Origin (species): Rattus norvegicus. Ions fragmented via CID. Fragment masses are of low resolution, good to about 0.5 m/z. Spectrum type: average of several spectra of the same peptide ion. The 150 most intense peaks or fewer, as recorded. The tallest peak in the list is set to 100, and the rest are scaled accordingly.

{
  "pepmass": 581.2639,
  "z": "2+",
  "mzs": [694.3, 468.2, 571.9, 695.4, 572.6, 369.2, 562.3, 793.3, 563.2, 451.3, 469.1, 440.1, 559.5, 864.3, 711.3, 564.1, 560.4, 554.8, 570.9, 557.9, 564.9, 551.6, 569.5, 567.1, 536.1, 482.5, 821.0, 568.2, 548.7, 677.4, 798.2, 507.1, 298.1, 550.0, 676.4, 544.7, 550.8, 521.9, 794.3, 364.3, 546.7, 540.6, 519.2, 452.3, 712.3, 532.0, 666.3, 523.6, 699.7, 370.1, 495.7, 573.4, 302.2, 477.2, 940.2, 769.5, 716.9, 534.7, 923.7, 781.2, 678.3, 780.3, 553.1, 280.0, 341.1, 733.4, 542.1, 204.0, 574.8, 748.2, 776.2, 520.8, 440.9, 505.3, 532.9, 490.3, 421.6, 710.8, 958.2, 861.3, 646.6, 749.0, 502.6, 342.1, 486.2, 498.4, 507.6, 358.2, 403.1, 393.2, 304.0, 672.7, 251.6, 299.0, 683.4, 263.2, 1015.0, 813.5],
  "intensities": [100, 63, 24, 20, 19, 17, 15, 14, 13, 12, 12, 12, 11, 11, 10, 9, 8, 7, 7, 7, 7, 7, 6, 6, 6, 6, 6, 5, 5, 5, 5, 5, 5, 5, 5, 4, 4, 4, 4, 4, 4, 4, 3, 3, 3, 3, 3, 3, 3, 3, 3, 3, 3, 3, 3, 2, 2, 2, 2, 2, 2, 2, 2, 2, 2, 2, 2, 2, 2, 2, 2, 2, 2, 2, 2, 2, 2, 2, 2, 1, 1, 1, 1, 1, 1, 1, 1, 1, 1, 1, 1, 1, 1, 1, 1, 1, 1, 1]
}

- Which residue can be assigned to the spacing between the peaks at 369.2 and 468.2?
  A residue mass of 99.1, that of valine (V), matches the observed gap of 99.0.

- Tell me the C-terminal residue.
  K, that is, lysine.

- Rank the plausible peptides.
  Q(pyro)SVAVNESC(cam)GK (near certain, 99%)

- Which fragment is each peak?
  b3 298.1
a4 341.1
b4 369.2
b4+i 370.1
y4 451.3
y4+i 452.3
b5 468.2
b5+i 469.1
y5-H2O 562.3
y6 694.3
y6+i 695.4
b7 711.3
b7+i 712.3
b8-H2O 780.3
y7 793.3
y7+i 794.3
y8 864.3

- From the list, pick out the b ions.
  b3, b4, b5 and b7.